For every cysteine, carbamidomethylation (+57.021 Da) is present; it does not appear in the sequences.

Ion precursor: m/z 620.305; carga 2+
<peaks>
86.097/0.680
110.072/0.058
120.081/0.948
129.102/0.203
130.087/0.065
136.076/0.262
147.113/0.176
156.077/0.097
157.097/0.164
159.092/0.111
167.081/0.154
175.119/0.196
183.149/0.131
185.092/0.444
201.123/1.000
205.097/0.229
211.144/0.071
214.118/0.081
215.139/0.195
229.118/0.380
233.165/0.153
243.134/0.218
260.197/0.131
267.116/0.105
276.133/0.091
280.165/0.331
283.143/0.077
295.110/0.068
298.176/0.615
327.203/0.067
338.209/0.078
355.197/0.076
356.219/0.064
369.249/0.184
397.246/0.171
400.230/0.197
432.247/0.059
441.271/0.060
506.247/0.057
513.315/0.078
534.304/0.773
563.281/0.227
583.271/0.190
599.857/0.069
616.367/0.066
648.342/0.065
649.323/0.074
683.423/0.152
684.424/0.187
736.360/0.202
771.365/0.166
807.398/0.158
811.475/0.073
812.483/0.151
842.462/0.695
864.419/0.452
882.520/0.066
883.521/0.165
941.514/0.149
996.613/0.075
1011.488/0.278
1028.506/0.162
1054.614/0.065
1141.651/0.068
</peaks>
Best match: DIFGASDPYVR - 99%
Bond coverage: 7 of 10
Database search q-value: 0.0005
Protein match: E3 ubiquitin-protein ligase (PSYICH_LOCUS8193, A0A9P0CWT4)
Protein positions: 40-50
Residues the ladder does not order: D1-I2, P8-V10
Fragment annotation: {"86.097": "imm L/I", "120.081": "imm F", "136.076": "imm Y", "175.119": "y1", "201.123": "a2", "205.097": "internal FG", "229.118": "b2", "276.133": "internal FGA", "506.247": "y9 2+", "534.304": "y4", "649.323": "y5", "736.360": "y6", "807.398": "y7", "864.419": "y8", "1011.488": "y9"}
Probable co-eluting peptide: ELLAQGLLPQR/2 at m/z 619.37, with b2 243.134, b3 356.219, y3 400.230, y4 513.315, y6 683.423, y7 811.475, y8 882.520

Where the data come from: The sample was taken from Psylliodes chrysocephalus. Recorded for this sample: material: whole body, adult females (pool of 4). Digestion: trypsin. For these measurements the instrument was Q Exactive and fragmentation was done by HCD.